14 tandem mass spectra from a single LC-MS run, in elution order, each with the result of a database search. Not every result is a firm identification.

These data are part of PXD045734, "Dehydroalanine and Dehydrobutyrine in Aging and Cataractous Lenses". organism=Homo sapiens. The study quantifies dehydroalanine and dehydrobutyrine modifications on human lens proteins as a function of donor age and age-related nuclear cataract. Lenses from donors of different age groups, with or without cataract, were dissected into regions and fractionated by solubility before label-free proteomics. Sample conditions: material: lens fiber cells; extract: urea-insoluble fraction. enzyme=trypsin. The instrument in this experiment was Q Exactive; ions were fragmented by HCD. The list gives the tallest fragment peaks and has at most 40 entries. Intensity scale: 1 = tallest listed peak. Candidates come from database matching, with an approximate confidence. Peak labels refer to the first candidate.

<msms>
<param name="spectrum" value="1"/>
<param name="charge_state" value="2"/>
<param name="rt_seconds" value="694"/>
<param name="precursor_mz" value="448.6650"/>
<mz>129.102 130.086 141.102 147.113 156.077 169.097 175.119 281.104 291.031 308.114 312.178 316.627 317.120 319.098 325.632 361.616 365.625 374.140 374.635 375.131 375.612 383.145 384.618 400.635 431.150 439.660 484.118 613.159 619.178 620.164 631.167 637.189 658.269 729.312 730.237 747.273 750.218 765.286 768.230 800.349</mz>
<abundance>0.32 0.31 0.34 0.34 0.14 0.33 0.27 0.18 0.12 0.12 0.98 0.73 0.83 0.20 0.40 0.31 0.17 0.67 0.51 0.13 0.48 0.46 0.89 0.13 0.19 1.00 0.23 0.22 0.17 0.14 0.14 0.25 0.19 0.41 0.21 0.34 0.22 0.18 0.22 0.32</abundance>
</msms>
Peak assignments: y1 at 147.11; y5^2 at 325.63; y6 at 765.29; y6^2 at 383.15; b5 at 613.16; b6 at 750.22; b6^2 at 375.61; y1-H2O at 129.10; y1-NH3 at 130.09; y5-H2O^2 at 316.63; y5-NH3^2 at 317.12; y6-H2O at 747.27; y6-H2O^2 at 374.14; y6-NH3^2 at 374.64; precursor-H2O^2 at 439.66
Best hit: MDAQEHK plus a calcium ion in place of two protons (+37.947 Da), site not determined, 90%

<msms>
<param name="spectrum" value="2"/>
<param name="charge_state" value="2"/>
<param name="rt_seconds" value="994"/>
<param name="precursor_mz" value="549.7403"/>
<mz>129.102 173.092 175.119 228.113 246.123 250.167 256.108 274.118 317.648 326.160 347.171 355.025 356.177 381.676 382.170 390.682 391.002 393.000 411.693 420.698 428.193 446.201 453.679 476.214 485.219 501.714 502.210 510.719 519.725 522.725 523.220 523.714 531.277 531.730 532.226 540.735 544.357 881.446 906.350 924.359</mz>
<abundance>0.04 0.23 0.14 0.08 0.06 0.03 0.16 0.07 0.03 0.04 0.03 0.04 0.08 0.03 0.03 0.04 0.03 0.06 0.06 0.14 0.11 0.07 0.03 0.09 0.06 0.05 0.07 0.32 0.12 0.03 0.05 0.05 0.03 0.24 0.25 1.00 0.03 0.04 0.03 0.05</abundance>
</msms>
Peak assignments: none
Best hit: unidentified

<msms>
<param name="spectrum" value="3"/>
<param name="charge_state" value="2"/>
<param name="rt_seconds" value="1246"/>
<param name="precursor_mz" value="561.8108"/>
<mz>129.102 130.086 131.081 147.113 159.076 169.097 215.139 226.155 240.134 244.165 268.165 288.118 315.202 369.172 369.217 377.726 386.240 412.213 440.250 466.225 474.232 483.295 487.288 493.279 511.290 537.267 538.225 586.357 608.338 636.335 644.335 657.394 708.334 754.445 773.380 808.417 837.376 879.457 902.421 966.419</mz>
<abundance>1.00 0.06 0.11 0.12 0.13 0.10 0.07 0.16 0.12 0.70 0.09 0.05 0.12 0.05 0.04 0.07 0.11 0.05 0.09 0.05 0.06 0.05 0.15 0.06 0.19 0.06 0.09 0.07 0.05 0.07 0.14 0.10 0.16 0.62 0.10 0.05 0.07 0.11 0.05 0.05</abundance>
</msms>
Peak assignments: y1 at 147.11; y2 at 244.17; y3 at 315.20; y4 at 386.24; y5 at 487.29; y6 at 586.36; y7 at 657.39; y8 at 754.45; y8^2 at 377.73; b3 at 369.17; b4 at 466.23; b5 at 537.27; b6 at 636.34; b8 at 808.42; b9 at 879.46; y1-H2O at 129.10; y1-NH3 at 130.09; y2-H2O at 226.16; y4-NH3 at 369.22; a6 at 608.34; int PA at 169.10; int E[Dehydrated]K at 240.13; int PAV at 268.17; int PAVTA at 440.25; int PAVTAA at 511.29
Best hit: EE[Dehydrated]KPAVTAAPK, 45% or E[Dehydrated]EKPAVTAAPK, 45%

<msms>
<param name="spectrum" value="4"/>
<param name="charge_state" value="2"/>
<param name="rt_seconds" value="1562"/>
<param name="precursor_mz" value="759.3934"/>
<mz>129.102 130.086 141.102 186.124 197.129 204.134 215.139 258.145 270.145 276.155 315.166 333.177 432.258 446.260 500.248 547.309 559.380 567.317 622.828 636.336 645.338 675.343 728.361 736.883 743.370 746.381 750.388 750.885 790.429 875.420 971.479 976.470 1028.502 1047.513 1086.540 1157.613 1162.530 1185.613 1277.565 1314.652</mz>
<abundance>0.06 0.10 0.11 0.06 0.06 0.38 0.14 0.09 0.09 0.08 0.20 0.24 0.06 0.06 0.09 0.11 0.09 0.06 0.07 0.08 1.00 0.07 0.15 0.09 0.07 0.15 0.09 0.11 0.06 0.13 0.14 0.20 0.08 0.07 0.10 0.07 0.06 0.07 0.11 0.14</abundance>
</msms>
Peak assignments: none
Best hit: none found

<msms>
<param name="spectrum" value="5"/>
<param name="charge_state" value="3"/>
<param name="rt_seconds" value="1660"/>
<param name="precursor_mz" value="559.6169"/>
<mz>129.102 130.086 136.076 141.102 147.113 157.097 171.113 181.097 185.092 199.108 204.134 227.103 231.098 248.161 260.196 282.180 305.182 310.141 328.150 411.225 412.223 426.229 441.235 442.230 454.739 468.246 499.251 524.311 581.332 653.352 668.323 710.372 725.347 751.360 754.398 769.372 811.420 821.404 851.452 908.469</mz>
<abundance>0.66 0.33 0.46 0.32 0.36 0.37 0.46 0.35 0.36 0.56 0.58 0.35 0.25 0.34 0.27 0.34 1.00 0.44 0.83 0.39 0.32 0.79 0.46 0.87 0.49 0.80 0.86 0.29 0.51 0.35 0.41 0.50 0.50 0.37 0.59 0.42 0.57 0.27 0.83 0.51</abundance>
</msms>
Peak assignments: y1 at 147.11; y2 at 248.16; y3 at 411.23; y4 at 524.31; y5 at 710.37; y6 at 811.42; y7 at 908.47; y7^2 at 454.74; b2 at 185.09; b3^2 at 157.10; b4 at 442.23; b6 at 668.32; b7 at 769.37; y1-H2O at 129.10; y1-NH3 at 130.09; b7-H2O at 751.36; int PET-H2O at 310.14; int PET at 328.15; immonium Y at 136.08
Best hit: SPKEPETPTE[Carbamidomethyl]LYTK, 55%

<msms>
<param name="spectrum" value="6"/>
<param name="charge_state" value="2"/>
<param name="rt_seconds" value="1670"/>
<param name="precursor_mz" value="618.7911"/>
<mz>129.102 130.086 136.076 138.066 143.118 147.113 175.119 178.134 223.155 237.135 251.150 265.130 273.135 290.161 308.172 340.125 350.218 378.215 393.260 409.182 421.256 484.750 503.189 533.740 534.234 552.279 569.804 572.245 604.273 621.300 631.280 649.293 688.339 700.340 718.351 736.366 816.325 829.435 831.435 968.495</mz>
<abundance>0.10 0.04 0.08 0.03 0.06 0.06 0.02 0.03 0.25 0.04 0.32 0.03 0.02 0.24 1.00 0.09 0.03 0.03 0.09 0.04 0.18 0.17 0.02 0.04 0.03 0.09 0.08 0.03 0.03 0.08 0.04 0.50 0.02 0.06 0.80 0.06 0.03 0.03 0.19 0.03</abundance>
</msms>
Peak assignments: y1 at 147.11; y5 at 552.28; y7 at 816.33; y9^2 at 533.74; b3 at 308.17; b4 at 421.26; y1-H2O at 129.10; y1-NH3 at 130.09; y6-H3PO4 at 621.30; y7-H3PO4 at 718.35; y8-H3PO4 at 831.44; y9-H3PO4 at 968.50; y9-H3PO4^2 at 484.75; b3-H2O at 290.16; b9-H3PO4 at 829.44; a2 at 143.12; a4 at 393.26; precursor-H3PO4^2 at 569.80; int HL-CO at 223.16; int VH at 237.14; int HL at 251.15; int VHL at 350.22; immonium Y at 136.08
Best hit: AVHLPS[Phospho]GGQYK, 99%

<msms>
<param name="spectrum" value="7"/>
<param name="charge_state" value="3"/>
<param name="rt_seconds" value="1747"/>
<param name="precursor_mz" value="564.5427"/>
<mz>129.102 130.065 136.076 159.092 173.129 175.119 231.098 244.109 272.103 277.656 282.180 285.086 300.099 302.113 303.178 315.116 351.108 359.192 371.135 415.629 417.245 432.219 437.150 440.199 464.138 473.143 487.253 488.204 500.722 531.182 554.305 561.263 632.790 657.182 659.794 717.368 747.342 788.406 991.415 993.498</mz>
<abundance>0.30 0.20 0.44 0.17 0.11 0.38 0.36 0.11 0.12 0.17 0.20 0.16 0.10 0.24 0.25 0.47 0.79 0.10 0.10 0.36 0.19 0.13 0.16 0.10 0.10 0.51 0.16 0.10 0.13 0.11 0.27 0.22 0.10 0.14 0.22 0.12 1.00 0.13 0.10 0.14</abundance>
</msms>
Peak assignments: y1 at 175.12; y2 at 303.18; y3 at 432.22; y4 at 561.26; y5 at 747.34; y7 at 991.42; immonium Y at 136.08; immonium W at 159.09
Best hit: GTYEPDEDWEEQR with a calcium ion in place of two protons (+37.947 Da); the site is not settled, 90%

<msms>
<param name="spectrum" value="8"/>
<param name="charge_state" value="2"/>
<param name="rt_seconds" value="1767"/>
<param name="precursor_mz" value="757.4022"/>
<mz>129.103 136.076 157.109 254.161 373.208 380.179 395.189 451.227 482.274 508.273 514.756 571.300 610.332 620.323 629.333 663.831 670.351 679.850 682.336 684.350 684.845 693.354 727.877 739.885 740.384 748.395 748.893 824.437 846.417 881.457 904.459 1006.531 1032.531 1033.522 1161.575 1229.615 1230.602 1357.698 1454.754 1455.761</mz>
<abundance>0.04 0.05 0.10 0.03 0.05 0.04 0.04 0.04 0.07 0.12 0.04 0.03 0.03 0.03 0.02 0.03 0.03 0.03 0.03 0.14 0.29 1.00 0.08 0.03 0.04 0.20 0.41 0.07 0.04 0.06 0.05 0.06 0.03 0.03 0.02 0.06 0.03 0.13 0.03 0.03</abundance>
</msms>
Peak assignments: y3 at 395.19; y4 at 508.27; y9 at 1032.53; y10 at 1161.58; y12 at 1357.70; b2 at 254.16; b4 at 482.27; b5 at 610.33; b9 at 1006.53; b12^2 at 684.35; y1-H2O at 129.10; y12-H2O^2 at 670.35; precursor-H2O^2 at 748.40; precursor-NH3^2 at 748.89
Best hit: RPVEQPLGEIPEK and a sodium ion in place of a proton (+21.982 Da), position not fixed by the fragments, 90%

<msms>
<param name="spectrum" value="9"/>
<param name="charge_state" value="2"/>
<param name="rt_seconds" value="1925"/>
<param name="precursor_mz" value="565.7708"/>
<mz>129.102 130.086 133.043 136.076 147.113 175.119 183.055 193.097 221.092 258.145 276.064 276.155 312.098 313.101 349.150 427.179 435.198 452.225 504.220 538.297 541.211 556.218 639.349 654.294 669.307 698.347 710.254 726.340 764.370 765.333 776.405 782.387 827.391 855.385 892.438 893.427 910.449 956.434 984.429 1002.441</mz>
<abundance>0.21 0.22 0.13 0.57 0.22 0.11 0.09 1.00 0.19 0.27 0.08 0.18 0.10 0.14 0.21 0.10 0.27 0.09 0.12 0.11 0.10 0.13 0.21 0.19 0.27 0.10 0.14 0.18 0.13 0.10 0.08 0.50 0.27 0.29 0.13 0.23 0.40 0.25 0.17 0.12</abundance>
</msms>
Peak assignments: y1 at 147.11; y2 at 276.16; y4 at 556.22; y5 at 669.31; y6 at 782.39; y7 at 910.45; b2 at 221.09; b3 at 349.15; b6 at 726.34; b7 at 855.39; b8 at 984.43; y1-H2O at 129.10; y1-NH3 at 130.09; y2-H2O at 258.15; y7-H2O at 892.44; y7-NH3 at 893.43; a2 at 193.10; a6 at 698.35; a7 at 827.39; a8 at 956.43; immonium Y at 136.08
Best hit: GYQLLEEEK with a sodium ion in place of a proton (+21.982 Da); the site is not settled, 90%

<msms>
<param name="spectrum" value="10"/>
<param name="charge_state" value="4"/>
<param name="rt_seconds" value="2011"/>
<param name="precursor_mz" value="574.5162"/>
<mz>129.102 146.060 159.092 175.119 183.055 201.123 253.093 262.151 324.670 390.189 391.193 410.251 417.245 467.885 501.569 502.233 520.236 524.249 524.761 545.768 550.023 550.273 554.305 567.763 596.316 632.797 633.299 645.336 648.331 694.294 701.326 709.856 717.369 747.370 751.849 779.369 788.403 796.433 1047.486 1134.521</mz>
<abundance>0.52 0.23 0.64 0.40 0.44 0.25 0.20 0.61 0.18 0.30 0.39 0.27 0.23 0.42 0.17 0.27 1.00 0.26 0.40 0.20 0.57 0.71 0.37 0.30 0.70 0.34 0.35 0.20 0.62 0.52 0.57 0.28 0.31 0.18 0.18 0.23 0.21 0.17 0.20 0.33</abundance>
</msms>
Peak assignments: y1 at 175.12; y2 at 262.15; y3 at 391.19; y4 at 520.24; y5 at 648.33; y5^2 at 324.67; y6 at 779.37; y6^2 at 390.19; y10^2 at 632.80; y11^2 at 701.33; y11^3 at 467.89; y12^2 at 751.85; y12^3 at 501.57; b6 at 694.29; b4-H3PO4 at 410.25; b6-H3PO4 at 596.32; b8-H3PO4 at 796.43; b10-H3PO4^2 at 524.76; b12-H3PO4^2 at 645.34; b13-H3PO4^2 at 709.86; precursor-H3PO4^4 at 550.02; int VT at 201.12; int HD at 253.09; int LQEM at 502.23; precursor-H3PO4^4 iso1 at 550.27; y10^2 iso1 at 633.30
Best hit: LRGT[Phospho]ADVTHDLQEMKEESR, 95%

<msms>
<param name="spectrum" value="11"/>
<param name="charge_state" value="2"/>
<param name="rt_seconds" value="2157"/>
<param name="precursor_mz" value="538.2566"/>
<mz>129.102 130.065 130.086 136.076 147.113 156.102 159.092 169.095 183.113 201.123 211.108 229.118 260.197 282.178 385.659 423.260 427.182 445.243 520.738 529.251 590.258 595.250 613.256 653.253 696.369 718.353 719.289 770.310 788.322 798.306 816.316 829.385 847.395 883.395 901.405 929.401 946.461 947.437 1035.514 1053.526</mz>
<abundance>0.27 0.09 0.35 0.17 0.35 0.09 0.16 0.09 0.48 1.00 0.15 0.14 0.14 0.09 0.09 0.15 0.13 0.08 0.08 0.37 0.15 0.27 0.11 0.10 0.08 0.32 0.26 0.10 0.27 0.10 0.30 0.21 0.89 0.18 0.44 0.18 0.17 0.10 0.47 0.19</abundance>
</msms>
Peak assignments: y1 at 147.11; y2 at 260.20; y3 at 423.26; y5 at 696.37; y6 at 847.40; y7 at 946.46; b2 at 229.12; b5 at 653.25; b6 at 816.32; b7 at 929.40; y1-H2O at 129.10; y1-NH3 at 130.09; y6-H2O at 829.39; b2-H2O at 211.11; b6-H2O at 798.31; a2 at 201.12; a6 at 788.32; a7 at 901.41; precursor-H2O^2 at 529.25; immonium Y at 136.08; immonium W at 159.09
Best hit: EVESWYLK with a sodium ion in place of a proton (+21.982 Da); the site is not settled, 90%

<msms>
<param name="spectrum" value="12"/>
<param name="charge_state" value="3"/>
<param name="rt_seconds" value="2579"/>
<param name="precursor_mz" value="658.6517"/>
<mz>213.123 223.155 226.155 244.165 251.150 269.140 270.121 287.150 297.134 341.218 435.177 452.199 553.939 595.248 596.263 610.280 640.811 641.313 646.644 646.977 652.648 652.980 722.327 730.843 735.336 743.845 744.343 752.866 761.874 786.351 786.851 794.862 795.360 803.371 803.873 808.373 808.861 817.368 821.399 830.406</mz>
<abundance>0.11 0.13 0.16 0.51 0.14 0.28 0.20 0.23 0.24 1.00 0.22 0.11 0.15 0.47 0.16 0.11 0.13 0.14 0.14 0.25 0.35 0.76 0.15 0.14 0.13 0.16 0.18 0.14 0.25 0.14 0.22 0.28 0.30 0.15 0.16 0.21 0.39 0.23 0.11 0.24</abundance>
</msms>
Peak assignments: none
Best hit: not identified

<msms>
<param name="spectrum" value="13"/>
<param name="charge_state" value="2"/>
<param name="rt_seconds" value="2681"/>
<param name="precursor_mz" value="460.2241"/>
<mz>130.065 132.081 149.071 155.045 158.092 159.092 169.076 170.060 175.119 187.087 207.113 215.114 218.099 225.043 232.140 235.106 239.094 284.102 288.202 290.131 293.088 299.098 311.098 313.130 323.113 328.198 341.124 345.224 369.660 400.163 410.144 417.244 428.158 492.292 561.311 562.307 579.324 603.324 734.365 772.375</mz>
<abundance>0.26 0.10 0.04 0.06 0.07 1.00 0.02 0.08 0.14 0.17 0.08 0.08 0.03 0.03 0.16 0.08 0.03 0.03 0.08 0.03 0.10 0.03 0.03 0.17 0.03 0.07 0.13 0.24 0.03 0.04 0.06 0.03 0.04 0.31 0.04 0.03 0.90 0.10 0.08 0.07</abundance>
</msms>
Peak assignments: y1 at 175.12; y2 at 232.14; y3 at 345.22; y4 at 492.29; y5 at 579.32; b2 at 155.05; b3 at 341.12; b4 at 428.16; y1-NH3 at 158.09; y2-NH3 at 215.11; y3-NH3 at 328.20; y5-H2O at 561.31; b3-H2O at 323.11; b4-H2O at 410.14; a3 at 313.13; a4 at 400.16; int SF-CO at 207.11; int SF at 235.11; int D[Dehydrated]W at 284.10; immonium W at 159.09
Best hit: GD[Dehydrated]WSFLGR, 85%

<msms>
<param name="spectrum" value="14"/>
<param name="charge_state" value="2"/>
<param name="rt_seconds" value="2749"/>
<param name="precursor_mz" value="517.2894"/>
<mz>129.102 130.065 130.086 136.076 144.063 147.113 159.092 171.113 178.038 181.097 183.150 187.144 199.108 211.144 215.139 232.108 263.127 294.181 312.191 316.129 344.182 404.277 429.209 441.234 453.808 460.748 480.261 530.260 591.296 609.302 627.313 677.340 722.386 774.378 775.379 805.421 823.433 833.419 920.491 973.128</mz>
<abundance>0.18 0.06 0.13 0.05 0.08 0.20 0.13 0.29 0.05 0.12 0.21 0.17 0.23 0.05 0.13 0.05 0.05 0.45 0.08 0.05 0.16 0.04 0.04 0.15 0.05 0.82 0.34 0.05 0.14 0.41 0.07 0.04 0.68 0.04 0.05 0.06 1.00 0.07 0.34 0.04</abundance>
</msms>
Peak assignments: y1 at 147.11; y2 at 294.18; y3 at 480.26; y4 at 609.30; y5 at 722.39; y6 at 823.43; y7 at 920.49; y7^2 at 460.75; b2 at 211.14; b3 at 312.19; y1-H2O at 129.10; y1-NH3 at 130.09; y4-H2O at 591.30; y6-H2O at 805.42; a2 at 183.15; int PT-CO at 171.11; int PT-H2O at 181.10; int TI-CO at 187.14; int PT at 199.11; int TI at 215.14; int EW at 316.13; int TIE at 344.18; int IEW at 429.21; int PTIE at 441.23; int TIEW at 530.26; int PTIEW at 627.31; int PTIEWF at 774.38; immonium W at 159.09
Best hit: LPTIEWFK, 99%